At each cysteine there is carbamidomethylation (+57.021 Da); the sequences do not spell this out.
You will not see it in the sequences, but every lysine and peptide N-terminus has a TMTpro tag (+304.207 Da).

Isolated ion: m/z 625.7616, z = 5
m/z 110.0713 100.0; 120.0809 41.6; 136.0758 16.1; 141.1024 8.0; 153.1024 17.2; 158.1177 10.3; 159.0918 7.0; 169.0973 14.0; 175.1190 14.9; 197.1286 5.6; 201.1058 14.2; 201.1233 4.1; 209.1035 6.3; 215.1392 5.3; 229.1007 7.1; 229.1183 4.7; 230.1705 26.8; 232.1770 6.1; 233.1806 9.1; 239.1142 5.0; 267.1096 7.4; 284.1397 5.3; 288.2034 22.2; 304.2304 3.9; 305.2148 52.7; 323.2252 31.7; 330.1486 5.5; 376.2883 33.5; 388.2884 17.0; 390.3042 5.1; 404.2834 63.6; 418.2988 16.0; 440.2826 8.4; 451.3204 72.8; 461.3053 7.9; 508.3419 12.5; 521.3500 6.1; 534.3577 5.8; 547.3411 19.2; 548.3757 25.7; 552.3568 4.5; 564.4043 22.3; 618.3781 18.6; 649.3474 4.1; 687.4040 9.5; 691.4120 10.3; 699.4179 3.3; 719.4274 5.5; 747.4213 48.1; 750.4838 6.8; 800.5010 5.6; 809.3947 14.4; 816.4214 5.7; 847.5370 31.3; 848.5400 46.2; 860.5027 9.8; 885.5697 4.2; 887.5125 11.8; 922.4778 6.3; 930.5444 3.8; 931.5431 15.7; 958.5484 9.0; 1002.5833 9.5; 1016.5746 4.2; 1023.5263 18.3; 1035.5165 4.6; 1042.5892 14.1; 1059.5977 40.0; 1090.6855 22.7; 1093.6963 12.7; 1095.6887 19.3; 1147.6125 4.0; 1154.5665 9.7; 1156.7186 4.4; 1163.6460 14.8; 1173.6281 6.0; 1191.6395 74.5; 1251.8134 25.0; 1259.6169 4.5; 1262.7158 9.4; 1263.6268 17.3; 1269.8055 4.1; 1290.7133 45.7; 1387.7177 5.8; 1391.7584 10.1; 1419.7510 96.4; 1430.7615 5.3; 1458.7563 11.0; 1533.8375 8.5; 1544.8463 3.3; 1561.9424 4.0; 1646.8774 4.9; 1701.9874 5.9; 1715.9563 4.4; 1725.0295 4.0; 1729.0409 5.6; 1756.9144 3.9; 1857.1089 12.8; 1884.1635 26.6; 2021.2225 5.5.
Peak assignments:
y1 +K: 451.3204
y4++ +TGK: 521.3500
y5 +D: 1156.7186
y6 +L: 1269.8055
b1 +L: 418.2988
b2 +E: 547.3411
b3 +A: 618.3781
b4 +E: 747.4213
b5 +L: 860.5027
b6 +A: 931.5431
b7 +A: 1002.5833
b10 +HE(na)P: 1387.7177
b11 +A: 1458.7563
b14 +IQG: 1756.9144
a1: 390.3042
a4: 719.4274
a11: 1430.7615
imm H: 110.0713
tag ion: 305.2148
Interpretation: LEAELAAHEPAIQGVLDTGKK with a sodium ion in place of a proton (+21.982 Da); the site is not settled, probability 90%
Observed mass: 3123.772 Da

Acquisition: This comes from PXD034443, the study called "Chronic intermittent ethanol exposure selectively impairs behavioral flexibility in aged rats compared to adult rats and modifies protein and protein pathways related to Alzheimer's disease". Species of origin: Rattus norvegicus. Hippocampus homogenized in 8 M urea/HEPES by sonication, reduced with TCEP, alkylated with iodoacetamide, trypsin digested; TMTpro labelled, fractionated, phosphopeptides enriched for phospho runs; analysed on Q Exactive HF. Experimental condition: material: hippocampus; time: young adult (8 weeks old at start); tmt mix: ethanol gavage and water gavage rats; fraction: 2. Digestion enzyme: trypsin. Data acquired on Q Exactive HF.